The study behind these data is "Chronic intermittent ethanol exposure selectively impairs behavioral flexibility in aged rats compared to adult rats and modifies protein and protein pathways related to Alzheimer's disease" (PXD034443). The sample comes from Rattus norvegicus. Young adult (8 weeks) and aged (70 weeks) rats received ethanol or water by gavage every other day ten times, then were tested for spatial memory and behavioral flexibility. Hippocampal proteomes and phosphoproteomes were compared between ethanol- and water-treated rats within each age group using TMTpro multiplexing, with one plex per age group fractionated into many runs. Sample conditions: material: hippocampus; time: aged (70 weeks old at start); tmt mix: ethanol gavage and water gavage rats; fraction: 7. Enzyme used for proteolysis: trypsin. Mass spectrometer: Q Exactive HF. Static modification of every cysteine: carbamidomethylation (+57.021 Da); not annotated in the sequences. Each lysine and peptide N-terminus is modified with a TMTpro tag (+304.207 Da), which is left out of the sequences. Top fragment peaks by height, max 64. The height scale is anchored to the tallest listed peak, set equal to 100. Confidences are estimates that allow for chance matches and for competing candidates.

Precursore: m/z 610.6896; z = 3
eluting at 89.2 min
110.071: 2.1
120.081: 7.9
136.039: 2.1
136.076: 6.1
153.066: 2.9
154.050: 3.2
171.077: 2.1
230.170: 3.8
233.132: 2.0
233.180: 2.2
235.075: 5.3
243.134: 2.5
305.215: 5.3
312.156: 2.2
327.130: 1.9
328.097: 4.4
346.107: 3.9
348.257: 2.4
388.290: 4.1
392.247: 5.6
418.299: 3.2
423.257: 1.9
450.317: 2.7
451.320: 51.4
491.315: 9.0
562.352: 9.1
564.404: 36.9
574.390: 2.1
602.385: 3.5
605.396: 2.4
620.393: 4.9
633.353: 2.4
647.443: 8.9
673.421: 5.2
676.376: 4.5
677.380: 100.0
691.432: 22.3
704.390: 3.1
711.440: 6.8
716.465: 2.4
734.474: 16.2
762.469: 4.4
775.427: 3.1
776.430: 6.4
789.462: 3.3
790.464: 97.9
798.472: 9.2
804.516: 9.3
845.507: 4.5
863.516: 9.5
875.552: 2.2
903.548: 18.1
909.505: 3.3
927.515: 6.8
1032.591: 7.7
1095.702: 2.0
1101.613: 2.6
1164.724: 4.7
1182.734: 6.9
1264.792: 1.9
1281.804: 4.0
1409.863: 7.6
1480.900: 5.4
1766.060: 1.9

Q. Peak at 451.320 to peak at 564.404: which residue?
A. The difference is 113.084, which corresponds to leucine or isoleucine (L/I), residue mass 113.084.

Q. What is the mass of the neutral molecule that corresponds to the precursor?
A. 1829.047 Da. Working: subtract the proton mass 1.00728 from the m/z, then multiply by 3.

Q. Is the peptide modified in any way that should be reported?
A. Yes, record oxidation on M9.

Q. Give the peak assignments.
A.
  235.075 int SM[Oxidation]
  243.134 int IE
  305.215 cleaved tag
  392.247 b1+
  451.320 y1+
  491.315 b2+
  562.352 b3+
  564.404 y2+
  647.443 y3-CH4SO+
  677.380 b4+
  711.440 y3+
  734.474 y4-CH4SO+
  762.469 a5+
  790.464 b5+
  798.472 y4+
  863.516 y5-CH4SO+
  875.552 a6+
  903.548 b6+
  909.505 y5-H2O+
  927.515 y5+
  1032.591 b7+
  1101.613 b8-H2O+

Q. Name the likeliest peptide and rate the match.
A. SVADLIESM[Oxidation]LK
Conf.: firm, 99%